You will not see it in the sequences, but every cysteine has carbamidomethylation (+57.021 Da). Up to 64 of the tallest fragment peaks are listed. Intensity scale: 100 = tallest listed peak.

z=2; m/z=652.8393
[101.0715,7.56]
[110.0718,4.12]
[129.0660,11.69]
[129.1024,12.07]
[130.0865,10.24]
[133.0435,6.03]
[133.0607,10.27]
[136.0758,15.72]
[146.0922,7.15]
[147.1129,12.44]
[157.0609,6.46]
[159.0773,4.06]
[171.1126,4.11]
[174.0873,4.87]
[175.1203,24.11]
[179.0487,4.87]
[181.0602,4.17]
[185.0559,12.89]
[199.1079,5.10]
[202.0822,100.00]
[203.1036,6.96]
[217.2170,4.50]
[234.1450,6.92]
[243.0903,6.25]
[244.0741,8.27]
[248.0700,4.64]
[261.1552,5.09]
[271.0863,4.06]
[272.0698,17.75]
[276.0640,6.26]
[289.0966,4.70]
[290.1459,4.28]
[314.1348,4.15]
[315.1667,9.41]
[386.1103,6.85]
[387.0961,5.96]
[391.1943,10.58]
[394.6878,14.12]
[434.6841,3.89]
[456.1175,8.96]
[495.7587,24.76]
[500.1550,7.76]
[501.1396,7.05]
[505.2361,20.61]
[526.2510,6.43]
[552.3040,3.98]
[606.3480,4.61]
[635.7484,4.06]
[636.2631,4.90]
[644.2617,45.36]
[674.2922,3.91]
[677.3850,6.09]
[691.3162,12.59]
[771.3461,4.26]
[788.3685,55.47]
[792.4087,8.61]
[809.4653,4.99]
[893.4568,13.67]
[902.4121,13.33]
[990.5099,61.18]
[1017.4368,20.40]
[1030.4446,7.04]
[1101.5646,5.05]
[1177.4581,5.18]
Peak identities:
y1: 147.1129
y6: 606.3480
y7: 677.3850
y8: 792.4087
y9: 893.4568
y10: 990.5099
y10²⁺: 495.7587
y11²⁺: 552.3040
b2: 202.0822
b3: 315.1667
y1-H2O: 129.1024
y1-NH3: 130.0865
b2-NH3: 185.0559
a2: 174.0873
internal PTD: 314.1348
Top candidate: SNLPTDASTTAVK
Probability: 0.99
Mods: none
Chemical formula: C54H93N15O22
Calculated mass: 1303.6620 Da
Explained intensity: 38%
Bonds covered: 7 of 12
Protein: Phosphatidylinositol 3,4,5-trisphosphate-dependent Rac exchanger 1 protein (PREX1, Q8TCU6)
Location: 1516-1528
Neutral mass: 1303.664 Da
Order taken from the database: S1-N2, S8-V12
Probable second peptide in the scan: QCDNPWNTDR (2+), giving y1 175.1203, b2 289.0966, y2 290.1459, y3 391.1943, y4 505.2361, y5 691.3162, y6 788.3685, y7 902.4121, y8 1017.4368

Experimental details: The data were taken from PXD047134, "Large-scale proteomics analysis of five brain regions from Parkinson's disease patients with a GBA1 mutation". Sample species: Homo sapiens. The sample: material: brain tissue; clinical group: idiopathic Parkinson's disease. The proteins had been digested by trypsin. The spectra come from Q Exactive HF, and fragmentation was by HCD.